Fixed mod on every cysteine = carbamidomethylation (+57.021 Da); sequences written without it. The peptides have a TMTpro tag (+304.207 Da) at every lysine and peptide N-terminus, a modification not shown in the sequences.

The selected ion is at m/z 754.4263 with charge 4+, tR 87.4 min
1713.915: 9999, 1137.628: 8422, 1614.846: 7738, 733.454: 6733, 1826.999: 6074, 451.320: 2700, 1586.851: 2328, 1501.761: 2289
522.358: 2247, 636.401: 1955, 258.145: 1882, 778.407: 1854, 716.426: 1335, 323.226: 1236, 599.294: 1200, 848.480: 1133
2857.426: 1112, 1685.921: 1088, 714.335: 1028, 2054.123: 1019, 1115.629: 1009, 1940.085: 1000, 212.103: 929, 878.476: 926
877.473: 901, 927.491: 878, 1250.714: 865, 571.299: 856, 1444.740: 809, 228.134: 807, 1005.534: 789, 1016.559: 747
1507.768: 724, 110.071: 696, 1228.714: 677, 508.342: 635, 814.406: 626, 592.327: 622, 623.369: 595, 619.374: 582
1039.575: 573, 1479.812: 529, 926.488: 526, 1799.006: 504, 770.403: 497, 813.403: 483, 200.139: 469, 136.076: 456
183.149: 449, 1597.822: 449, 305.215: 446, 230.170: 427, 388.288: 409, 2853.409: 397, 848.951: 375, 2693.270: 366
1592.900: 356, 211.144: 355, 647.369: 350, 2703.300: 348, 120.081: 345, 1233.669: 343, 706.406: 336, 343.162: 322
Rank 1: YALNHPDTVEGLVLINIDPNAK (confidence 99%)
Modified residues: only the fixed ones
Chemical formula: C124[13C]14H222N30[15N]4O40
Theoretical neutral mass: 3013.6734 Da
Precursor error: +0.9 ppm
Intensity explained: 61%
Bond coverage: 12 of 21
Source protein: Protein NDRG2 (Ndrg2, Q8VBU2)
Protein positions: 155-176
Measured neutral mass: 3013.676 Da
Order not shown by the fragments: Y1-E10
Identified fragments: 451.320 -> y1 | 522.358 -> y2 | 636.401 -> y3 | 733.454 -> y4 | 848.480 -> y5 | 1444.740 -> b10 | 1501.761 -> b11 | 1614.846 -> b12 | 1713.915 -> b13 | 1826.999 -> b14 | 1940.085 -> b15 | 2054.123 -> b16 | 619.374 -> y3-NH3 | 716.426 -> y4-NH3 | 1597.822 -> b12-NH3 | 848.951 -> b13-NH3^2+ | 1586.851 -> a12 | 1685.921 -> a13 | 1799.006 -> a14 | 200.139 -> int LN-CO | 212.103 -> int PN | 228.134 -> int LN | 343.162 -> int NID | 110.071 -> immonium H | 136.076 -> immonium Y | 305.215 -> tag ion

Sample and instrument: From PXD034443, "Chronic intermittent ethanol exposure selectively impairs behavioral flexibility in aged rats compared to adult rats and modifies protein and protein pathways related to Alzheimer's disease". Sample origin: Rattus norvegicus. Experimental condition: material: hippocampus; time: young adult (8 weeks old at start); tmt mix: ethanol gavage and water gavage rats; fraction: 5. Proteolysis was carried out with trypsin. Acquisition instrument: Q Exactive HF.